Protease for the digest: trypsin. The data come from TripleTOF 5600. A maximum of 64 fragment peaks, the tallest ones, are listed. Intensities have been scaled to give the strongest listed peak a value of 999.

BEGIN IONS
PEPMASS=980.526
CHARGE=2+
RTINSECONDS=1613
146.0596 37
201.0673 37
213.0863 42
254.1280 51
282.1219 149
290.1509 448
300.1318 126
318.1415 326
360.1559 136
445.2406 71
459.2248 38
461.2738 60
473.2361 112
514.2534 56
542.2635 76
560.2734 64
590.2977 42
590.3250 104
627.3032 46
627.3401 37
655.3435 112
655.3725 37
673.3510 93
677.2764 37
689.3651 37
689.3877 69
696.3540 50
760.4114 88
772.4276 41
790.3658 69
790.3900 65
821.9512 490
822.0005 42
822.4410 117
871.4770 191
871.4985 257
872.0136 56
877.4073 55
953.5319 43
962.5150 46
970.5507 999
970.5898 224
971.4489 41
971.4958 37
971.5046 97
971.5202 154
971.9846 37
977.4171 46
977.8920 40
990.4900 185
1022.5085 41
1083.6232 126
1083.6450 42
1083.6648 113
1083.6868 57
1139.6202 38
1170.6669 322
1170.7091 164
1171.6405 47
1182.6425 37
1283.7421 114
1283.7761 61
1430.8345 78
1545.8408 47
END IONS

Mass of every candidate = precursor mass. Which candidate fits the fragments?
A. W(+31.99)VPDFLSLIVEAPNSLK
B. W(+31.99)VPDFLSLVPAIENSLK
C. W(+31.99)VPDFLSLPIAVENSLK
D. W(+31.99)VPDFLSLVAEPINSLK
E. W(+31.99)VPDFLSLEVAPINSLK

Candidate C.

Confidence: 90%
Fragment matches: internal-PD at 213.0863; a(2) at 290.1509; b(2)-H2O at 300.1318; b(2) at 318.1415; internal-PDF at 360.1559; internal-VPDF at 459.2248; y(4) at 461.2738; internal-PDFL at 473.2361; internal-PDFLS at 560.2734; y(5) at 590.3250; internal-PDFLSL at 673.3510; b(5) at 677.2764; y(6) at 689.3877; y(7) at 760.4114; b(6) at 790.3658; y(15) 2+ at 821.9512; y(15) 2+ isotope at 822.4410; y(16) 2+ at 871.4985; y(16) 2+ isotope at 872.0136; b(7) at 877.4073; y(9)-NH3 at 953.5319; y(9) at 970.5507; precursor-H2O 2+ at 971.5202; precursor-NH3 2+ at 971.9846; b(8) at 990.4900; y(10) at 1083.6450; y(11) at 1170.6669; b(10)-H2O at 1182.6425; y(12) at 1283.7421; y(13) at 1430.8345; y(14) at 1545.8408